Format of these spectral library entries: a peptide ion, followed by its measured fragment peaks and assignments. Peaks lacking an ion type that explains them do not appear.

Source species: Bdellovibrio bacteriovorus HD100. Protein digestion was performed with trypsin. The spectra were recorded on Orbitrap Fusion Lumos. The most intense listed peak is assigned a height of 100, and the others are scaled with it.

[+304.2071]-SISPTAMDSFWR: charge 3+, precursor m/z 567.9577
120.081/16 F immonium
175.119/20 y1
344.171/14 y2-NH3
392.246/41 b1
477.334/8 a2
487.322/9 b2-H2O
505.329/50 b2
564.364/14 a3
574.350/33 b3-H2O
592.362/100 b3
595.299/69 y4
710.325/52 y5
772.451/16 b5-H2O
841.362/35 y6
912.396/37 y7
1013.449/15 y8
1092.495/11 y9-H2O
Estimated confidence: near certain

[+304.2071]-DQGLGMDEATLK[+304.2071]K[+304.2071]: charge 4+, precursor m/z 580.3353
305.214/15 intact tag
420.243/9 b1
442.315/20 y2 2+
451.320/34 y1
498.859/13 y3 2+
549.379/17 y4 2+
584.896/12 y5 2+
605.320/31 b3
649.422/7 y6 2+
775.425/30 b5
792.438/100 y9-NH3 2+
906.471/3 b6
Estimated confidence: near certain

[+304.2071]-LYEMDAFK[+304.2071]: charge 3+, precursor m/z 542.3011
120.080/19 F immonium
187.071/11 int(DA)
219.080/2 int(MD-CO)
247.074/8 int(MD)
299.698/5 y2 2+
305.215/8 intact tag
390.304/6 a1
418.298/30 b1
451.319/100 y1
553.367/3 a2
581.361/28 b2
598.387/37 y2
669.422/5 y3
682.410/7 a3
710.403/60 b3
784.451/6 y4
841.446/5 b4
956.471/22 b5
1027.505/5 b6
Estimated confidence: near certain

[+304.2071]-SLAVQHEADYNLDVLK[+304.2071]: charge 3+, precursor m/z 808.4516
110.071/38 H immonium
228.133/8 int(VQ)
266.125/6 int(QH)
267.109/8 int(HE)
305.214/14 intact tag
338.146/6 int(HEA)
392.245/9 b1
451.319/79 y1
453.171/13 int(HEAD)
470.778/39 b6 2+
505.330/16 b2
535.300/73 b7 2+
548.375/7 a3
564.402/50 y2
570.819/26 b8 2+
576.365/49 b3
619.822/7 b9-NH3 2+
628.332/76 b9 2+
663.471/27 y3
675.433/60 b4
709.865/16 b10 2+
766.883/24 b11 2+
767.383/28 b11 2+ iso1
775.501/10 a5
778.496/39 y4
803.493/100 b5
880.942/17 b13 2+
881.441/29 b13 2+ iso1
891.582/19 y5
1005.626/13 y6
1168.685/12 y7
Estimated confidence: near certain